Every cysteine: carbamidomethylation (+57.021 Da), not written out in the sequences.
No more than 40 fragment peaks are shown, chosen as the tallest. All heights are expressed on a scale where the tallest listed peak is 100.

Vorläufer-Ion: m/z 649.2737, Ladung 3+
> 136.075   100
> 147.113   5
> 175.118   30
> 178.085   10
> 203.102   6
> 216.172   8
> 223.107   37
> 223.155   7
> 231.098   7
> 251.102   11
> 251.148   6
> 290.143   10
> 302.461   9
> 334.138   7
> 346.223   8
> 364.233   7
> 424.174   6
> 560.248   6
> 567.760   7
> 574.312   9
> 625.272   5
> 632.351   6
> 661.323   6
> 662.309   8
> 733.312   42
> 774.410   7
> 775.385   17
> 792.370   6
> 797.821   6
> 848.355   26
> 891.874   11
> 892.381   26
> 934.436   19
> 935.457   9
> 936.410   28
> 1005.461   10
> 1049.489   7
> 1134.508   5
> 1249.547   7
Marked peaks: 175.118: y1 +R, 290.143: y2 +D, 661.323: y5 +NKE, 774.410: y6 +L, 934.436: y7 +C, 1005.461: y8 +A, 1134.508: y9 +E, 567.760: y9 2+, 1249.547: y10 +D, 625.272: y10 2+, 733.312: y12 2+ +SE, 797.821: y13 2+ +E, 848.355: y14 2+ +T, 891.874: y15 2+ +S, 251.102: b2 +YS, 334.138: b3-H2O, 223.107: a2, 203.102: internal TE-CO, 231.098: internal TE, 136.075: immonium Y
Best candidate: YSTESEDEACLNKEDR (prob. 99%)
Modifications: only the fixed ones
Elemental formula: C77H120N22O35S
Monoisotopic mass: 1944.8007 Da
Precursor mass error: -0.7 ppm
Share of listed intensity explained: 66%
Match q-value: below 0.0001
Source protein: Glucose-methanol-choline oxidoreductase N-terminal domain-containing protein (A0A7M7G9C6)
Residues: 115-130

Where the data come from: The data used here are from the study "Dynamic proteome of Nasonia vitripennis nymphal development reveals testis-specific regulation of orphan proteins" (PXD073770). This one is from Nasonia vitripennis. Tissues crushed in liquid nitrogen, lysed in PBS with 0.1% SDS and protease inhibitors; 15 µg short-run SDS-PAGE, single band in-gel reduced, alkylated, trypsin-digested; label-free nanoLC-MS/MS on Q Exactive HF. Enzyme used for proteolysis: trypsin. For these measurements the instrument was Q Exactive HF.